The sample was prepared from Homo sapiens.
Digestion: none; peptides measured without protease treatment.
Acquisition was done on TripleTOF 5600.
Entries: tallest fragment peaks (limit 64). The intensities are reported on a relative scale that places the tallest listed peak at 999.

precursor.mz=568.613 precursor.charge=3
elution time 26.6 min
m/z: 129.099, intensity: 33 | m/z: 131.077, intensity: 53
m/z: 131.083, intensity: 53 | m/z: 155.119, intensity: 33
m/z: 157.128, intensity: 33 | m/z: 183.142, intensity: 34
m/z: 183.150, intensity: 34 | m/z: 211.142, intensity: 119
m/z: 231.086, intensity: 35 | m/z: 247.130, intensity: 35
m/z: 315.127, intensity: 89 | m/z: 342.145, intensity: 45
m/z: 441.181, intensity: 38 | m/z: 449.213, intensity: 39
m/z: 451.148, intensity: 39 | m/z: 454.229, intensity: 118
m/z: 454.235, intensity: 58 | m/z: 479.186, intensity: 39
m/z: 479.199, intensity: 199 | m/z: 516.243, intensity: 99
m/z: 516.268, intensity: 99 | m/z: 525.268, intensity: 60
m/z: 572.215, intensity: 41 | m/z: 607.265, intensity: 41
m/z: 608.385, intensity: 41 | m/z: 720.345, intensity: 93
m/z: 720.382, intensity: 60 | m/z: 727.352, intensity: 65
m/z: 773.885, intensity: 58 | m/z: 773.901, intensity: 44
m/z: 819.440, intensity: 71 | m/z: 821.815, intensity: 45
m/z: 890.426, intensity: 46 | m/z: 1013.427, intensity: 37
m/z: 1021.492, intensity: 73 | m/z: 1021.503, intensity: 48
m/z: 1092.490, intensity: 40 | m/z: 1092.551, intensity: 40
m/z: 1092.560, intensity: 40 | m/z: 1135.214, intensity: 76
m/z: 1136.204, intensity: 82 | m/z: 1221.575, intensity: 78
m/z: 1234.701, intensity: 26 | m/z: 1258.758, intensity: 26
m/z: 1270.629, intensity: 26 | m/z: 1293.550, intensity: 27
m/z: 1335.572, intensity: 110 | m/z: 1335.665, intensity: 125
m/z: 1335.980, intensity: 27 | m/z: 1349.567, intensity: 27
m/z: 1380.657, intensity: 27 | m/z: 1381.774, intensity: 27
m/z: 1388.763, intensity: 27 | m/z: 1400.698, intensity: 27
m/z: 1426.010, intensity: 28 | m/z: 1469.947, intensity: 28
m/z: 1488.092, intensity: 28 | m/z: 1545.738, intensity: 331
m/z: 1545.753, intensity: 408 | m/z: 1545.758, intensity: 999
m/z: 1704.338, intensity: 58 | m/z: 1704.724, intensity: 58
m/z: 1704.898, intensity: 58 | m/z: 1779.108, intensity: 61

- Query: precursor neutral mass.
  Computed: 1702.817 Da. Method: (m/z − 1.00728) × 3.

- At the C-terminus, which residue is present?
  A = alanine.

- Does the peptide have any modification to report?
  No modifications to list.

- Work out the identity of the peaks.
  342.145 y3 +HDA; 479.199 y4 +H; 607.265 y5 +Q; 720.345 y6 +L; 819.440 y7 +V; 890.426 y8 +A; 1021.492 y9 +M; 1092.551 y10 +A; 1221.575 y11 +E; 1335.572 y12 +N; 1545.753 y14 +PL; 131.083 a2; 315.127 internal NEA; 454.229 internal PLNE; 516.268 internal LQHH; 525.268 internal PLNEA

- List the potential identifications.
  SAPLNEAMAVLQHHDA
Confidence: near certain, 99%

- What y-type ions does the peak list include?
  y3, y4, y5, y6, y7, y8, y9, y10, y11, y12 and y14.

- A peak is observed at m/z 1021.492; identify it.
  The ion at m/z 1021.492 is y9, corresponding to the last 9 residues (MAVLQHHDA), charge 1+.